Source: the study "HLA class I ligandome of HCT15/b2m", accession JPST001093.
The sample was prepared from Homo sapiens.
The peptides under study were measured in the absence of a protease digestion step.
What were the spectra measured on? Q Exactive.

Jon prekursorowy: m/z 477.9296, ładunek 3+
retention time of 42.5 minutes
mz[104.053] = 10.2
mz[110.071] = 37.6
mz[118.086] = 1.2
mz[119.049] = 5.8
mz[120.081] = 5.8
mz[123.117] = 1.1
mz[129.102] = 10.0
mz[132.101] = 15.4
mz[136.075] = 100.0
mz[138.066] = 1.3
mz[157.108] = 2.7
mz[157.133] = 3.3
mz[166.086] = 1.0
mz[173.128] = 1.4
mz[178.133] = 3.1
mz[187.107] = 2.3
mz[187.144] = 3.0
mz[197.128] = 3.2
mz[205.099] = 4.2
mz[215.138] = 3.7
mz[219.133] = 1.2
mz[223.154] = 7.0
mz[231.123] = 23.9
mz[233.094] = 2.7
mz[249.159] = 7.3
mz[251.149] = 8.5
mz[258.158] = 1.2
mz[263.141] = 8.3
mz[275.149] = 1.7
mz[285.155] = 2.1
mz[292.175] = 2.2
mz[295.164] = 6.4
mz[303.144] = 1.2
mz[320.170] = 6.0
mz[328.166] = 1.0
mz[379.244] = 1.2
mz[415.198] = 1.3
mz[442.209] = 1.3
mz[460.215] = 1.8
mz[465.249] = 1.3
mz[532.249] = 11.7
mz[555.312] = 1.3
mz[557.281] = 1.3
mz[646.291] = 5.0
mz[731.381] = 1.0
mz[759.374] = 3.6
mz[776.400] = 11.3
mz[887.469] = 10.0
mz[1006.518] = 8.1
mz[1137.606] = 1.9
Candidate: RYPDNLKHLYL
P(correct): 99%
Calculated mass: 1430.7670 Da; Mass error: -0.0 ppm; Matched intensity: 63%; Bond coverage: 7 of 10; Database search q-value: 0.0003; Protein match: Thyroid transcription factor 1-associated protein 26 (CCDC59, Q9P031); Residues: 88-98; Measured neutral mass: 1430.767 Da; Residues whose order the peaks leave open: R1-Y2, P3-D4, H8-L9
Peak labels: y1 = 132.101, y2 = 295.164, b2 = 320.170, b4 = 532.249, b5 = 646.291, b6 = 759.374, b7 = 887.469, b9 = 1137.606, b2-NH3 = 303.144, b8-H2O = 1006.518, a2 = 292.175, a6 = 731.381, internal HL-CO = 223.154, internal HL = 251.149, internal LKH = 379.244, Imm-H = 110.071, Imm-Y = 136.075